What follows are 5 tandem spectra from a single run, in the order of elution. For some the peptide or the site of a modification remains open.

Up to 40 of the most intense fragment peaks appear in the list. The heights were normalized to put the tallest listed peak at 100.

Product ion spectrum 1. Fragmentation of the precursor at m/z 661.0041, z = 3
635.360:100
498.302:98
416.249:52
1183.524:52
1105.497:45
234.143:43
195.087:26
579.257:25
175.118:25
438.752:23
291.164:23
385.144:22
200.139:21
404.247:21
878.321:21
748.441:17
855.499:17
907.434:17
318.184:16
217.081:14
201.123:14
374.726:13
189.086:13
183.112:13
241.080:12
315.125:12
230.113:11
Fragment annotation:
ion	m/z
y2	234.143
y3	291.164
y4	404.247
y11	1105.497
b4	498.302
b5	635.360
b5^2	318.184
b6	748.441
b6^2	374.726
b7^2	438.752
Proposed peptides:
#1 REIVHIQGGQC(cam)GNQIGSK	probable
Bonds covered: 7 of 17

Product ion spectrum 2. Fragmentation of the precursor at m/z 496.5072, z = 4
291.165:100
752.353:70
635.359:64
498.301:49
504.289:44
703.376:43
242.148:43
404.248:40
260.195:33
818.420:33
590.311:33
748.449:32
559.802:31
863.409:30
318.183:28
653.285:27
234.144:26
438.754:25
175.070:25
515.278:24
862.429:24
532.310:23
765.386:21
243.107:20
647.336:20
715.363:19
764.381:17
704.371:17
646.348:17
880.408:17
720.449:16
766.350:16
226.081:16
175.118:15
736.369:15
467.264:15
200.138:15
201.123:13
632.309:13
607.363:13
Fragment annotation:
ion	m/z
y2	234.144
y3	291.165
y4	404.248
y5	532.310
y6	646.348
y7	703.376
b4	498.301
b5	635.359
b5^2	318.183
b6	748.449
b7^2	438.754
b8^2	467.264
b10^2	559.802
y5-NH3	515.278
a5	607.363
a6	720.449
IQ internal	242.148
NQ internal	243.107
Proposed peptides:
#1 REIVHIQGGQC(cam)GNQIGSK via the M+2 peak	confident
Bonds covered: 12 of 17

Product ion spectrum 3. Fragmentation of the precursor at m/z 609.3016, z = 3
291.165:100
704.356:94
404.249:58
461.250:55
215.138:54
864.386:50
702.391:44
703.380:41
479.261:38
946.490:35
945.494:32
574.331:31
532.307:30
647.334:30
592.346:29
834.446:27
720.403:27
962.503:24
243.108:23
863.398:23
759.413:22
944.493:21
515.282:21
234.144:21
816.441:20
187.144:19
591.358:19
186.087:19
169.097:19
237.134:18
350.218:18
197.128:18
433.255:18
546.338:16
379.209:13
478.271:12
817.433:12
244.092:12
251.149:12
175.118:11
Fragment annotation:
ion	m/z
y2	234.144
y3	291.165
y4	404.249
y5	532.307
y6	647.334
y7	704.356
y8	864.386
b4	479.261
b5	592.346
b6	720.403
b8	834.446
b9	962.503
y5-NH3	515.282
b4-H2O	461.250
b5-H2O	574.331
b6-H2O	702.391
b6-NH3	703.380
b7-H2O	759.413
b8-H2O	816.441
b9-H2O	944.493
a2	215.138
QG internal	186.087
VH internal	237.134
QGG internal	243.108
N(deam)Q internal	244.092
HI internal	251.149
IVH internal	350.218
HIQ internal	379.209
Proposed peptides:
#1 EIVHIQGGQC(cam)GN(deam)QIGSK	confident
Bonds covered: 11 of 16

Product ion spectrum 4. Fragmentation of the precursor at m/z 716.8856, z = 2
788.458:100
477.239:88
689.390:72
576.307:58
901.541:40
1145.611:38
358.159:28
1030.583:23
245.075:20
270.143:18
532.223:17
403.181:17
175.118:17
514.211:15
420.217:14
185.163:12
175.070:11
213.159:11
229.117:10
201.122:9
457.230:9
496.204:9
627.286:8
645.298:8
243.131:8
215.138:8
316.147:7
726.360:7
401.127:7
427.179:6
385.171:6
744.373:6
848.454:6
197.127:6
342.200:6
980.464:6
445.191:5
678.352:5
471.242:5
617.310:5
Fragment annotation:
ion	m/z
y1	175.118
y4	420.217
y5	477.239
y6	576.307
y7	689.390
y8	788.458
VL-CO internal	185.163
VL internal	213.159
Proposed peptides:
#1 SQVNDVVLVGGSTR via the M+2 peak	probable
#2 SQ(deam)VNDVVLVGGSTR via the M+1 peak	unlikely
Bonds covered: 6 of 13

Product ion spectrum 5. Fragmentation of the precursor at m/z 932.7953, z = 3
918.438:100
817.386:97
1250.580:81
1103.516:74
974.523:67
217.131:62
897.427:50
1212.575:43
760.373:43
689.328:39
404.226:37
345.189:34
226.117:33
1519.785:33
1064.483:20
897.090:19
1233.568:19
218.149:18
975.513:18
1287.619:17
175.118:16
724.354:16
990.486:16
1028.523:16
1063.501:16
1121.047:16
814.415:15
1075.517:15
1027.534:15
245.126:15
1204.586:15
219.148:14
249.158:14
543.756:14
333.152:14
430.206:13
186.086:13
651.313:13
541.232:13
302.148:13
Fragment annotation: none made
Proposed peptides: unassigned

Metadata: Digestion: trypsin. The instrument used was Q Exactive.